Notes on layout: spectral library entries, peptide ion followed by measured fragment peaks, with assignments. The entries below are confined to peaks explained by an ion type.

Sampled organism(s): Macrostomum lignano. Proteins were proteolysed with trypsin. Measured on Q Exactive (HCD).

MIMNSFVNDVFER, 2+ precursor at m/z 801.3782
104.053   23 <M immonium>
120.081   11 <F immonium>
175.119   22 <y1>
184.073   6 <internal NS-18>
202.083   5 <internal NS>
217.137   100 <a2>
235.108   3 <internal SF>
245.132   40 <b2>
246.091   8 <internal MN>
304.162   4 <y2>
315.113   5 <internal MNS-18>
329.146   3 <internal VND>
333.123   9 <internal MNS>
349.150   3 <internal NSF>
376.174   3 <b3>
451.230   9 <y3>
550.299   21 <y4>
665.327   6 <y5>
762.341   4 <y6-17>
779.369   21 <y6>
878.437   29 <y7>
1025.507   20 <y8>
1112.538   20 <y9>
1209.553   7 <y10-17>
1226.580   24 <y10>
1340.600   6 <y11-17>
1357.620   19 <y11>
Posterior probability: 99%

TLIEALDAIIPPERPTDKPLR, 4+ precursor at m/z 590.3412
175.119   14 <y1>
187.144   100 <a2>
201.087   7 <internal EA>
215.139   54 <b2>
229.118   7 <internal LD>
243.134   24 <internal IE>
300.156   21 <internal ALD>
314.171   18 <internal IEA>
371.193   5 <internal ALDA>
413.237   4 <internal LDAI>
429.197   6 <internal EALD>
435.914   9 <y11^3+>
513.351   62 <y4>
528.302   3 <b5>
604.841   21 <y10^2+>
644.854   10 <y11-17^2+>
653.368   81 <y11^2+>
709.910   24 <y12^2+>
756.415   3 <b7>
766.448   10 <y13^2+>
801.973   8 <y14^2+>
826.475   5 <y7>
827.454   7 <b8>
859.484   12 <y15^2+>
916.022   3 <y16^2+>
951.545   7 <y17^2+>
Posterior probability: 99%